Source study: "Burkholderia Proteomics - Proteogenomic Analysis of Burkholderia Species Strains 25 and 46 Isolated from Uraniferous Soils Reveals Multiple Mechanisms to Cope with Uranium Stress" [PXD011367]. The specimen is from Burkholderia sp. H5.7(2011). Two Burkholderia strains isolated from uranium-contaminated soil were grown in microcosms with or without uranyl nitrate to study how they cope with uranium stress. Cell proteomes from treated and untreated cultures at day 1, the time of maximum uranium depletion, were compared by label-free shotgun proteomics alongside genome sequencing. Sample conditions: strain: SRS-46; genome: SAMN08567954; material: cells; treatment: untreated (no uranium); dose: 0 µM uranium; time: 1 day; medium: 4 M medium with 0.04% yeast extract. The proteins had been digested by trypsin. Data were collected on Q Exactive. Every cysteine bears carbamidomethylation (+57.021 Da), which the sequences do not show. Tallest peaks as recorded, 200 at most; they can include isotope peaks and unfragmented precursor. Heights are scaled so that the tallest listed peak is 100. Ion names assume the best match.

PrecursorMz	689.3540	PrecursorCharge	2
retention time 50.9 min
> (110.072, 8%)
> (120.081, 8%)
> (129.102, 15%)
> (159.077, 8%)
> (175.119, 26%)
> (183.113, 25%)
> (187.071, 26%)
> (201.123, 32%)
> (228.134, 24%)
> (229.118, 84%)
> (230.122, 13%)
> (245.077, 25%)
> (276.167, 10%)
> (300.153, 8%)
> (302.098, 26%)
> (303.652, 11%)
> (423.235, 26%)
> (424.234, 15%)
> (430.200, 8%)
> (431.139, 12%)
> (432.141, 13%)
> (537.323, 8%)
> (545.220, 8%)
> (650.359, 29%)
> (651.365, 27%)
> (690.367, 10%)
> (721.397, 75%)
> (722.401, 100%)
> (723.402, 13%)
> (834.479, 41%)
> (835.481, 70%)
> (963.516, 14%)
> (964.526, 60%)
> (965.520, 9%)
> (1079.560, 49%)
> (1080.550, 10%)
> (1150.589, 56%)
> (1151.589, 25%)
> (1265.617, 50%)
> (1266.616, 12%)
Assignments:
imm F 120.081
y1 175.119
a2 201.123
b2 229.118
b2 iso1 230.122
y2 276.167
b3 300.153
int. DAD 302.098
y3 423.235
int. DADE 431.139
y5 650.359
y6 721.397
y7 834.479
y8 963.516
Interpretation: IDADEIANIFTR
Chance of being right: 99%
Mods: none; Chemical formula: C60H96N16O21; Calculated mass: 1376.6936 Da; Precursor mass error: -0.1 ppm; Bond coverage: 9 of 11; Measured neutral mass: 1376.693 Da; Order taken from the database: I1-D2, N8-I9